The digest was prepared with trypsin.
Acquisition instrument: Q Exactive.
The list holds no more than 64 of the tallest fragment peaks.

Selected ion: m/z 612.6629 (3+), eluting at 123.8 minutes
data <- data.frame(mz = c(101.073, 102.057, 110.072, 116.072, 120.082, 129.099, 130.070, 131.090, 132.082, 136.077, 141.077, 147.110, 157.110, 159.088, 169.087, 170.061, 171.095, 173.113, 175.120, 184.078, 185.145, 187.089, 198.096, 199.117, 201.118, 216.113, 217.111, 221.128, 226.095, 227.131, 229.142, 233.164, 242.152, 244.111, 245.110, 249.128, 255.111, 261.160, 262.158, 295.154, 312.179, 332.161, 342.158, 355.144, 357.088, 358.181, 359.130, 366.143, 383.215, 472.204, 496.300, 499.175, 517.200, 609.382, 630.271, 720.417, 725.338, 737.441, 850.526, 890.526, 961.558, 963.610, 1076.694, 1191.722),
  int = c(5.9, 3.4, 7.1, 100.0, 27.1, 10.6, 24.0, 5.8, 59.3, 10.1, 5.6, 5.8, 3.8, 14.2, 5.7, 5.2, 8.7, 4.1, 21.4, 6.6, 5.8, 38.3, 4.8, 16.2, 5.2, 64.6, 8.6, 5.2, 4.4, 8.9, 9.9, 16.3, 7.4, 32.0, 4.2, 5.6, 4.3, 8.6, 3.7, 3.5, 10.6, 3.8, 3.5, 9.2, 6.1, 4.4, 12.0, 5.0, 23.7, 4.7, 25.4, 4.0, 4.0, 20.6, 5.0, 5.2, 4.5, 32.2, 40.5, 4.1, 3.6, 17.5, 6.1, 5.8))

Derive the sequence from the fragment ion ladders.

Given a precursor m/z of 612.6629 and a charge of 3+, the neutral mass equals 1834.967 Da.

y series (read from the C-terminus; start 19.018, water plus a proton):
y1 175.120: +156.102 = R
y2 312.179: +137.059 = H
y3 383.215: +71.036 = A
y4 496.300: +113.085 = L/I
y5 609.382: +113.082 = L/I
y6 737.441: +128.059 = Q
y7 850.526: +113.085 = L/I
y8 963.610: +113.084 = L/I
y9 1076.694: +113.084 = L/I
y10 1191.722: +115.028 = D
The whole peptide (MH+) lies 644.25 above the last y ion, matching residues not identified by this step

That gives <644.25>DLLLQLLAHR; these steps do not settle the rest. Leu and Ile weigh the same, so both are written L.

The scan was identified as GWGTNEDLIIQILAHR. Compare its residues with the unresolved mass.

GWGTNE accounts for the 644.25 gap (calc. 644.255).
Total: 1834.969 Da calculated, 1834.967 Da from the precursor.

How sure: 99%
Assigned peaks:
110.072 → imm(H)
157.110 → y1-H2O
175.120 → y1
216.113 → a2
226.095 → b2-H2O
244.111 → b2
295.154 → y2-NH3
312.179 → y2
383.215 → y3
472.204 → int. NEDL
496.300 → y4
609.382 → y5
720.417 → y6-NH3
737.441 → y6
850.526 → y7
963.610 → y8
1076.694 → y9
1191.722 → y10